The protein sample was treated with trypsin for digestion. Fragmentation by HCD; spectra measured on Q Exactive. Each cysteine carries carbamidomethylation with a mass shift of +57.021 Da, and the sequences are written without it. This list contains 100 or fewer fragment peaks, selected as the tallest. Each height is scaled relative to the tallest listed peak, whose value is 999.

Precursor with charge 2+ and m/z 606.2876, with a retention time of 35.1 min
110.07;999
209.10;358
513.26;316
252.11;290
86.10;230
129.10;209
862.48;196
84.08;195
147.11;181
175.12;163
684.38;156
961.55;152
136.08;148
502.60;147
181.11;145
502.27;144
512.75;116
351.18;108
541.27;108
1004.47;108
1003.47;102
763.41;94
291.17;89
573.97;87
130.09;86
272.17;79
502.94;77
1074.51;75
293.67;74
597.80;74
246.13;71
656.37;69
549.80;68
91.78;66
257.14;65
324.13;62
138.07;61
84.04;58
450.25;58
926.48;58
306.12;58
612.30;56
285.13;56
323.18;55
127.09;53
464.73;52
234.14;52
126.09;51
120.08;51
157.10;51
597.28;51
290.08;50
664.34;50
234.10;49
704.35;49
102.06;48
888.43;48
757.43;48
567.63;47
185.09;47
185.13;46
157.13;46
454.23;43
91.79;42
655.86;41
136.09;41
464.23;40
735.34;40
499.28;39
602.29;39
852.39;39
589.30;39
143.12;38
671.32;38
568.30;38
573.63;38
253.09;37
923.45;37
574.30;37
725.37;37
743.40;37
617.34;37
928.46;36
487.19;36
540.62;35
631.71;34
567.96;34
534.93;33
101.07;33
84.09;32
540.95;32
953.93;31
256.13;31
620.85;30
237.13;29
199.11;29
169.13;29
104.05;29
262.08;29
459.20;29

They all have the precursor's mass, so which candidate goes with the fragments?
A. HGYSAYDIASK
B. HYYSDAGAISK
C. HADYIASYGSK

Pick C, HADYIASYGSK. Matches among the b and y ions: 3 for A, 3 for B and 13 for C.

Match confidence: 0.99
Assigned peaks: imm. K-NH3 at 84.08, imm. L/I at 86.10, imm. H at 110.07, y1-H2O at 129.10, y1-NH3 at 130.09, imm. Y at 136.08, y1 at 147.11, a2 at 181.11, b2 at 209.10, y2 at 234.14, y3 at 291.17, b3-H2O at 306.12, b3 at 324.13, y4 at 454.23, a4 at 459.20, b4 at 487.19, y5 at 541.27, precursor-H2O²⁺ at 597.28, y6 at 612.30, b6 at 671.32, y8 at 888.43, y9 at 1003.47, y9+i at 1004.47, y10 at 1074.51